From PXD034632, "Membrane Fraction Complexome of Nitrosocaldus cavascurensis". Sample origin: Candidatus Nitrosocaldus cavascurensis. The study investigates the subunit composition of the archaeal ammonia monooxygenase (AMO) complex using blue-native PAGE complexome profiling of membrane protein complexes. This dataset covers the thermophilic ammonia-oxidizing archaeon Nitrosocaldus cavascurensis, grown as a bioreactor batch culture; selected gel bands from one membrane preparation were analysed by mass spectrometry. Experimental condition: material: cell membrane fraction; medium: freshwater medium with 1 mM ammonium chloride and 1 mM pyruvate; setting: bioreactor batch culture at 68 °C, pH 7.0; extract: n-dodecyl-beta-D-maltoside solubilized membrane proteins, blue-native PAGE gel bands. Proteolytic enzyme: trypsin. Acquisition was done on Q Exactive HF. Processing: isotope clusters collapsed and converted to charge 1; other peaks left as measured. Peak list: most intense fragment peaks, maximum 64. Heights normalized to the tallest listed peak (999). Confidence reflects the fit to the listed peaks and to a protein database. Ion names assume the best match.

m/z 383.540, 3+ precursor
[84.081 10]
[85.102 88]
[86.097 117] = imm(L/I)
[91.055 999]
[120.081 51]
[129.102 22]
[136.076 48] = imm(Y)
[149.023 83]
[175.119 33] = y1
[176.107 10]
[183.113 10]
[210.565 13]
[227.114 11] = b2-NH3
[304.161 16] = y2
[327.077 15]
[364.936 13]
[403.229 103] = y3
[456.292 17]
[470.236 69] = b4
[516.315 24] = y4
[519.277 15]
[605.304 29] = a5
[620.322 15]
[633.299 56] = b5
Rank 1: SRPEYIVER (secure)
Chemical formula: C50H81N15O16
Monoisotopic mass: 1147.5986 Da
Backbone bonds with an ion: 5 of 8
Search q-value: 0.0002
From protein: phenylalanine--tRNA ligase (pheS, A0A2K5ASP1)
Organism: Candidatus Nitrosocaldus
Measured neutral mass: 1147.598 Da
Order taken from the database: S1-E4